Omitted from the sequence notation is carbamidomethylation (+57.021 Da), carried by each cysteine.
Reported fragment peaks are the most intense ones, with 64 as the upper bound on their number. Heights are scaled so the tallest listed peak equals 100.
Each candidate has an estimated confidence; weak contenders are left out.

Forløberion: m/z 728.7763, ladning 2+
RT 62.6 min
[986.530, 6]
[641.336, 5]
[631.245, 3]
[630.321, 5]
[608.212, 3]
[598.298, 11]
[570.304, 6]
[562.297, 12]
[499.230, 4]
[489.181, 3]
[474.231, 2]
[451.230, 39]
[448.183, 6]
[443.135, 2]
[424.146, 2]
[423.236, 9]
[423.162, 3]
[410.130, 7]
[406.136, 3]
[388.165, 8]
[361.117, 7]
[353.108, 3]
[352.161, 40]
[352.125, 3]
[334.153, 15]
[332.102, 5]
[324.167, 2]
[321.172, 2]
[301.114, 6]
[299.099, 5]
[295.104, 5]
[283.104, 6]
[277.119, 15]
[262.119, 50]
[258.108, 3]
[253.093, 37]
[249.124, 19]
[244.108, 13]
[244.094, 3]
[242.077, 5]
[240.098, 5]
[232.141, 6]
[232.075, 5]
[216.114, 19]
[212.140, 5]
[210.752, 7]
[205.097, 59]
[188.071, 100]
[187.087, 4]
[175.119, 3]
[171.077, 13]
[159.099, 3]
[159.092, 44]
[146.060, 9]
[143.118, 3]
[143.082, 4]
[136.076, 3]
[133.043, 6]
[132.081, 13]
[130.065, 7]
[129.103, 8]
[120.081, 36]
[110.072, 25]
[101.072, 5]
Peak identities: y1 +W (205.097), y2 +G (262.119), b2 +FE (277.119), b4 +GN (448.183), b5 +C (608.212), y1-H2O (187.087), y2-H2O (244.108), y4-H2O (388.165), y6-H2O (631.245), a2 (249.124), EGN-H2O internal (283.104), EGN internal (301.114), GNC internal (332.102), CAE internal (361.117), Q immonium (101.072), F immonium (120.081), C(cam) immonium (133.043), W immonium (159.092)
Rank 1: FEGNCAEQDGSGW - 0.85
Formula: C60H81N17O24S | Precursor error: +1.3 ppm | Share of listed intensity explained: 38% | Bonds covered: 5 of 12 | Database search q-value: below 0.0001 | Protein's organism: Homo sapiens | Residues the ladder does not order: F1-E2, G3-N4, A6-S11

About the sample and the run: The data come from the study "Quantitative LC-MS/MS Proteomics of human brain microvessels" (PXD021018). The sample originates from Homo sapiens. The sample: material: brain microvessels; extract: tryptic peptides (FASP). Digest: trypsin. Spectra were acquired by HCD fragmentation; the instrument was Q Exactive HF.